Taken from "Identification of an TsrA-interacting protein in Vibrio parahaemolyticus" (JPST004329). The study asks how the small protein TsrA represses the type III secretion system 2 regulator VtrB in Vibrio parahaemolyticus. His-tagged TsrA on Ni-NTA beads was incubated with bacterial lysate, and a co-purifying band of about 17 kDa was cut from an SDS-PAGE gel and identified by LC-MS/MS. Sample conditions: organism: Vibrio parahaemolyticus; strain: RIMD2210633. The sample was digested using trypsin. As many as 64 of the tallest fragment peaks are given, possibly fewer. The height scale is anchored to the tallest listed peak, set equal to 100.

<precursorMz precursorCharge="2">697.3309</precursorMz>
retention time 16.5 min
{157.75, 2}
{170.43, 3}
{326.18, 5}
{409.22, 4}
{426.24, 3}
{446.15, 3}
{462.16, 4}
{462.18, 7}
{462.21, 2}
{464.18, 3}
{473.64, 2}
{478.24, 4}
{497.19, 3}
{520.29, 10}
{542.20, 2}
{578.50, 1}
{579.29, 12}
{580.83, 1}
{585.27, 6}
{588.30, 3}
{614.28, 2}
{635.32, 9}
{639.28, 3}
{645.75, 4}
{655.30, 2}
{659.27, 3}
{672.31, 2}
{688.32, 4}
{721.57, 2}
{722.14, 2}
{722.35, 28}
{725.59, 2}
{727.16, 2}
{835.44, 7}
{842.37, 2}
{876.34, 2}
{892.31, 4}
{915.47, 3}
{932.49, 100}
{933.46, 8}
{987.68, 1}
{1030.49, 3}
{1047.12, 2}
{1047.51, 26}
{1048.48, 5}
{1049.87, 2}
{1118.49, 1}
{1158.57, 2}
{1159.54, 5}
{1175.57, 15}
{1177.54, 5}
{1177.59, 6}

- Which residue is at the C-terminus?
  R (arginine).

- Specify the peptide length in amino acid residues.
  12 residues long.

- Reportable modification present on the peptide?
  None to report.

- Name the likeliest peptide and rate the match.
  SMQDPISDMLTR [high, 99%]

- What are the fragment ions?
  * 409.22 = y7-H2O(2+)
* 520.29 = y4
* 542.20 = b5-NH3
* 579.29 = y10-H2O(2+)
* 588.30 = y10(2+)
* 635.32 = y5
* 672.31 = b6
* 688.32 = precursor-H2O(2+)
* 722.35 = y6
* 835.44 = y7
* 915.47 = y8-NH3
* 932.49 = y8
* 1030.49 = y9-NH3
* 1047.51 = y9
* 1118.49 = b10
* 1175.57 = y10

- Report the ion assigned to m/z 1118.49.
  m/z 1118.49 is b10: the first 10 residues (SMQDPISDML), charge 1+.

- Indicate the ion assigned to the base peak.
  That's y8 at m/z 932.49, in other words the last 8 residues (PISDMLTR), charge 1+.

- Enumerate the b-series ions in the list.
  b6 and b10.